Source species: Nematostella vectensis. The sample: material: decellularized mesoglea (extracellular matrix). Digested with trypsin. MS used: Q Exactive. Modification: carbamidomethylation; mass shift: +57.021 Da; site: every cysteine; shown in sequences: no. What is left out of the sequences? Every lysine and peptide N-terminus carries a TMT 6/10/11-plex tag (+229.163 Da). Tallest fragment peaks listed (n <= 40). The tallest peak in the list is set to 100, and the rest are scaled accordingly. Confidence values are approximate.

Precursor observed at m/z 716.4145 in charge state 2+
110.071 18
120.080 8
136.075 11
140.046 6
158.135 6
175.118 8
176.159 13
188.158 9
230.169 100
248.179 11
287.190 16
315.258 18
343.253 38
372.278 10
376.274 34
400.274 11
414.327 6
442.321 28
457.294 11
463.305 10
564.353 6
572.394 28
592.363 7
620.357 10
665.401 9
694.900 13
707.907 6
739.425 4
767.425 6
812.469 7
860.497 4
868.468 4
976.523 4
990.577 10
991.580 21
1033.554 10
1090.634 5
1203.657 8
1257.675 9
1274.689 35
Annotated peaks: 376.274: y1, 463.305: y2, 564.353: y3, 665.401: y4, 812.469: y5, 287.190: b1, 400.274: b2, 457.294: b3, 620.357: b4, 767.425: b5, 868.468: b6, 372.278: a2, 592.363: a4, 739.425: a5, 120.080: F immonium, 136.075: Y immonium, 230.169: cleaved tag
Assignment: GLGYFTTSK (0.99)
Modified residues: only the fixed ones; Chemical formula: C61[13C]8H108N12[15N]2O18; Calculated monoisotopic mass: 1430.8175 Da; Precursor mass error: -2.1 ppm; Bond coverage: 8 of 8; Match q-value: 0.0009; Taxon: Nematostella vectensis; Neutral mass: 1430.814 Da